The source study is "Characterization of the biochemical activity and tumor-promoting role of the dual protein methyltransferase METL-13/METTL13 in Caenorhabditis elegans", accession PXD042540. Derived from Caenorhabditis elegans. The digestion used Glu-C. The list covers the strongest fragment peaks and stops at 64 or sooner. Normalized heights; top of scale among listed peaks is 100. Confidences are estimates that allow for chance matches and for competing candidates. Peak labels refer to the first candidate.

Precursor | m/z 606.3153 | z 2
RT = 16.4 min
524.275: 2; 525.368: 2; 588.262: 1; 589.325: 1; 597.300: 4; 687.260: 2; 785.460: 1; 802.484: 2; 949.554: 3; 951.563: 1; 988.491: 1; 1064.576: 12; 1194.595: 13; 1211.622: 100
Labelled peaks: y6 = 687.260 | b4 = 525.368 | b7 = 802.484 | b8 = 949.554 | b9 = 1064.576 | b7-NH3 = 785.460 | b9-NH3 2+ = 524.275 | precursor = 1211.622
Shortlist:
- [Acetyl]-KKLIGGYFDE (35%)